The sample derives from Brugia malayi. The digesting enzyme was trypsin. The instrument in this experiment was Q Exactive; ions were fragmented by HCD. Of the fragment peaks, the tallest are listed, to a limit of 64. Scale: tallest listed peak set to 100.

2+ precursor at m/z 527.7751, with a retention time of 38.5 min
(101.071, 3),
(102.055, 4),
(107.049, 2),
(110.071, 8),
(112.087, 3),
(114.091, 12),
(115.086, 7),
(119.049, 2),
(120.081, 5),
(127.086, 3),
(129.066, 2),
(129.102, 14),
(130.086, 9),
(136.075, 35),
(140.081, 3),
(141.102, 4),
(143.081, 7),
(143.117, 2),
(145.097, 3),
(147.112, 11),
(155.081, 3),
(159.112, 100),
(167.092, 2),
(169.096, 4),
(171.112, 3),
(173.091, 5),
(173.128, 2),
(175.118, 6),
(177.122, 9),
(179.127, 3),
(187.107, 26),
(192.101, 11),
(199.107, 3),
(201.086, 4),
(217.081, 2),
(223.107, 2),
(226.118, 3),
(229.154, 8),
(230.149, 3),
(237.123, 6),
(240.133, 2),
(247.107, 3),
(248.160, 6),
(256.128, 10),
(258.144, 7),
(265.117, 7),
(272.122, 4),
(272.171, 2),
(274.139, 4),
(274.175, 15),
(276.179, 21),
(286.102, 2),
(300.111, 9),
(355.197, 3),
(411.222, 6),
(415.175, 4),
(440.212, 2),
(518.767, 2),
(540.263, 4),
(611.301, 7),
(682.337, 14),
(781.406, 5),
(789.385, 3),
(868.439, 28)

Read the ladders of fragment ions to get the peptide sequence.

The precursor ion at m/z 527.7751 carries charge 2+, so its neutral mass is 1053.536 Da.

y series (read from the C-terminus; start 19.018, water plus a proton):
y1 147.112: +128.094 = K
y2 248.160: +101.048 = T
y3 411.222: +163.062 = Y
y4 540.263: +129.041 = E
y5 611.301: +71.038 = A
y6 682.337: +71.036 = A
y7 781.406: +99.069 = V
y8 868.439: +87.033 = S
The gap from the last y ion to the whole peptide (MH+) is 186.10, which corresponds to a gap that fits S + V (order open)

b series, read from the N-terminus, beginning at a proton (1.007):
b2 187.107: +186.100 = a gap that fits S + V (order open)
b3 274.139: +87.032 = S

Reading, N- to C-terminus: {186.100}SVAAEYTK (unresolved stretches are given as masses).

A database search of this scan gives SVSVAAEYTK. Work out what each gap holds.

186.100 Da is SV, whose residues add up to 186.100.
Whole peptide: calculated 1053.534 Da, measured 1053.536.

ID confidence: confident
Marked peaks: y1 = 147.112 | y2 = 248.160 | y3 = 411.222 | y4 = 540.263 | y5 = 611.301 | y6 = 682.337 | y7 = 781.406 | y8 = 868.439 | b2 = 187.107 | b3 = 274.139 | y1-H2O = 129.102 | y1-NH3 = 130.086 | y2-H2O = 230.149 | b2-H2O = 169.096 | b3-H2O = 256.128 | b4-H2O = 355.197 | a2 = 159.112 | parent-H2O 2+ = 518.767 | int. AA-CO = 115.086 | int. AA = 143.081 | int. VA-CO = 143.117 | int. VA = 171.112 | int. AE-CO = 173.091 | int. AE = 201.086 | int. YT-CO = 237.123 | int. SVA-H2O = 240.133 | int. YT-H2O = 247.107 | int. SVA = 258.144 | int. YT = 265.117 | int. AAE = 272.122 | imm E = 102.055 | imm Y = 136.075